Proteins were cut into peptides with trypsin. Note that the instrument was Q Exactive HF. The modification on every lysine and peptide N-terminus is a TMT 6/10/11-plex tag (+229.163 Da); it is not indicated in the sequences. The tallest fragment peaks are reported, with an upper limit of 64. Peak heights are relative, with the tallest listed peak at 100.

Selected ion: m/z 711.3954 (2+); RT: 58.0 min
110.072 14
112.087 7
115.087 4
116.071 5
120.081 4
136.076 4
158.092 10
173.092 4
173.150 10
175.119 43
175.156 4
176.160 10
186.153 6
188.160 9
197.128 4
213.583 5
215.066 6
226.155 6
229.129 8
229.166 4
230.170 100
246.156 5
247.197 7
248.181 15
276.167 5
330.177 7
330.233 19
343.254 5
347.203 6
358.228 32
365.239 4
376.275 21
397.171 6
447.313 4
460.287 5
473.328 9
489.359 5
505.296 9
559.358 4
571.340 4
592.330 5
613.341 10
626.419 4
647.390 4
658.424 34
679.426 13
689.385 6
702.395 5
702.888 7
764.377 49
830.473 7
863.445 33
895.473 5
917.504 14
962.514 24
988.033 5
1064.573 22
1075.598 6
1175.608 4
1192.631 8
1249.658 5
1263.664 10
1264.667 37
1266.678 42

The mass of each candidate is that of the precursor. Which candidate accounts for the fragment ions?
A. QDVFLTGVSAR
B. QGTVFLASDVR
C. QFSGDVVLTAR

C.

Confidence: 0.99
Ions assigned:
immonium R-NH3	112.087
immonium F	120.081
y1-NH3	158.092
internal TA	173.092
y1	175.119
y2-NH3	229.129
cleaved tag	230.170
y2	246.156
y3-NH3	330.177
a1	330.233
y3	347.203
b1	358.228
y4	460.287
b2	505.296
y5	559.358
b3	592.330
y6	658.424
p-H2O²⁺	702.395
p-NH3²⁺	702.888
b5	764.377
y8	830.473
b6	863.445
y9	917.504
b7	962.514
y10	1064.573
b8	1075.598